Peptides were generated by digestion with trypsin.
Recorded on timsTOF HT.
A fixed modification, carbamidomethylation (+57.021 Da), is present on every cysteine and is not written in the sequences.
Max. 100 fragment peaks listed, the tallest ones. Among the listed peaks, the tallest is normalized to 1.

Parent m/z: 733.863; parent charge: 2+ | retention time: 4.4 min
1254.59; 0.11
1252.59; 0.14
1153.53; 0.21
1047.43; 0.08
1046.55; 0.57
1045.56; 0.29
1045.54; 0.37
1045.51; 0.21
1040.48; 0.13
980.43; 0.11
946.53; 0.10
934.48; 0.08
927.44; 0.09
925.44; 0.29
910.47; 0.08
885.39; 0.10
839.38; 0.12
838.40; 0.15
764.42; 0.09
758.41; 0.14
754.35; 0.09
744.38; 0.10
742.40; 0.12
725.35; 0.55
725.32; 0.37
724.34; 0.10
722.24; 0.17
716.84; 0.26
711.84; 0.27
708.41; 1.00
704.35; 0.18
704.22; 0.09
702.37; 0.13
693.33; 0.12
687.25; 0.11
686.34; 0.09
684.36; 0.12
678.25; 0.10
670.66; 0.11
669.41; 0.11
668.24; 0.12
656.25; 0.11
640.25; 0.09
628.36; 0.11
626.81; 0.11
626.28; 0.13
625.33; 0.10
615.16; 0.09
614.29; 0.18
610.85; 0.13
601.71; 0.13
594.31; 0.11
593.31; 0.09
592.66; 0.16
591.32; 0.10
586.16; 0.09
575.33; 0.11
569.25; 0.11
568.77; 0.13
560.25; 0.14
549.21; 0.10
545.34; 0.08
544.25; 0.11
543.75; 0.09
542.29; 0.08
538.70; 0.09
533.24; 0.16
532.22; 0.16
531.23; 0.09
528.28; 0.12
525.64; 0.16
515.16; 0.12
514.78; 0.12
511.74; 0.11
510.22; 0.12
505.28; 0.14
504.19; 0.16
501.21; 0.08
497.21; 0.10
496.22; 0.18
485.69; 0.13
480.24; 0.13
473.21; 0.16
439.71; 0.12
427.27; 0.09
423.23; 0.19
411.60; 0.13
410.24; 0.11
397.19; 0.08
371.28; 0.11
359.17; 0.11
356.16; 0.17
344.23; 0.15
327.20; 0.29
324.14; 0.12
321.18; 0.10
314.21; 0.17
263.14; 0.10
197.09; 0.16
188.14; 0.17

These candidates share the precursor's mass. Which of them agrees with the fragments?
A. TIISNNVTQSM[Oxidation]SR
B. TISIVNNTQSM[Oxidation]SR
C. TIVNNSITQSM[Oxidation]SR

Candidate C: TIVNNSITQSM[Oxidation]SR. Matched b and y ions per candidate: 5 for A, 7 for B and 10 for C.

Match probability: 0.99
Interpreted peaks: prec-NH3(2+) 725.35, y6 725.32, y8 925.44, y10 1153.53, y4 496.22, b3 314.21, y7 838.40, y11 1252.59, b7 742.40, b4-H2O 410.24, y11(2+) 626.81, b5 542.29